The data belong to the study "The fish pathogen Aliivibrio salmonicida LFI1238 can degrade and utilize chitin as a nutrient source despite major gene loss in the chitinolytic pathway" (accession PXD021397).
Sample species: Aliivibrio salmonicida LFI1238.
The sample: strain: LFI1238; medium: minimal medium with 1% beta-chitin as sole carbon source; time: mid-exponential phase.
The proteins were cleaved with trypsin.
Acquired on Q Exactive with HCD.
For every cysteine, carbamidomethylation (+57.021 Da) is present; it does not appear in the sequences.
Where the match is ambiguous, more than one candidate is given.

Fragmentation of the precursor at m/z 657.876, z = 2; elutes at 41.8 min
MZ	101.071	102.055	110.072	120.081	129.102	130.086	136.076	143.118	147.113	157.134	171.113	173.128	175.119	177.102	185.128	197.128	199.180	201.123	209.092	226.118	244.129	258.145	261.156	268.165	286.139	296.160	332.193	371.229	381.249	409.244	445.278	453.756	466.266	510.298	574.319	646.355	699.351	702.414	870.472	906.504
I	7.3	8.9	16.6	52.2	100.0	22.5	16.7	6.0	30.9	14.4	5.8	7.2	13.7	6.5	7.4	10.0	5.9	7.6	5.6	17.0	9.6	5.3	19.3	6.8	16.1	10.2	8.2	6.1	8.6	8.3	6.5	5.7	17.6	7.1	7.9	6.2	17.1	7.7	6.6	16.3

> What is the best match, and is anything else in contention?
[Gln->pyro-Glu]-QLALGFKELANK
Certainty: almost certain

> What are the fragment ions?
101.071	imm Q
102.055	imm E
120.081	imm F
129.102	y1-H2O
130.086	y1-NH3
143.118	int(LG-CO)
147.113	y1
157.134	int(LA-CO)
171.113	int(LG)
185.128	int(LA)
197.128	a2
244.129	y2-NH3
258.145	int(KE)
261.156	y2
268.165	a3
296.160	b3
332.193	y3
371.229	int(KEL)
381.249	a4
409.244	b4
445.278	y4
453.756	y8++
466.266	b5
510.298	y9++
574.319	y5
702.414	y6
870.472	b8
906.504	y8